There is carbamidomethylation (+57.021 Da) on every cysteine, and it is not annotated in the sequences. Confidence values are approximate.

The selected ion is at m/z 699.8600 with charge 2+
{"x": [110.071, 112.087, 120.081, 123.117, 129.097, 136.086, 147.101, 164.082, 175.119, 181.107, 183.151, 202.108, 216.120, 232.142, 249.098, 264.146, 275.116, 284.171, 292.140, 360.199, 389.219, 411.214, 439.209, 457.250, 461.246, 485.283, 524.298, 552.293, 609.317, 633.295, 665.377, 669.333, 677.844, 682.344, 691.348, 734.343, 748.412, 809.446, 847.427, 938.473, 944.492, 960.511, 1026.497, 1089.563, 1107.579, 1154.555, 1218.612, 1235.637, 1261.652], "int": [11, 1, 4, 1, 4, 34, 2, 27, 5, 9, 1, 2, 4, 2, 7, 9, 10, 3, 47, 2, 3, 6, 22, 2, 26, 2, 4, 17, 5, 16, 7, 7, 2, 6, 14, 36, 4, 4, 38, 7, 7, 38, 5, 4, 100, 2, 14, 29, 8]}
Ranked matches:
  (+26)-HQFLLTGDTQGR (good, 85%)
Monoisotopic mass: 1397.7052 Da
Precursor error: +0.2 ppm
Explained intensity: 87%
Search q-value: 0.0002
Organism: Homo sapiens
Measured neutral mass: 1397.705 Da
Order taken from the database: G7-D8
What each peak is: 1107.579 [y10], 292.140 [b2], 847.427 [y8], 960.511 [y9], 734.343 [y7], 136.086 [a1], 1235.637 [y11], 164.082 [b1], 461.246 [y4], 439.209 [b3], 552.293 [b4], 633.295 [y6], 691.348 [precursor-NH3++], 1218.612 [y11-NH3], 110.071 [H immonium], 275.116 [b2-NH3], 264.146 [a2], 665.377 [b5], 938.473 [b8], 411.214 [a3], 609.317 [y11-H2O++], 175.119 [y1], 524.298 [a4], 120.081 [F immonium], 1089.563 [y10-H2O], 748.412 [b6-H2O], 389.219 [int. QFL], 232.142 [y2], 360.199 [y3], 112.087 [R-NH3 immonium]

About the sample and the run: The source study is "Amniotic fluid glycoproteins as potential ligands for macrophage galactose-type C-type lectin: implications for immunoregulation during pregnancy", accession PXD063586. Organism of origin: Homo sapiens. Recorded for this sample: material: amniotic fluid. The protease used was trypsin. The data come from Orbitrap Exploris 480.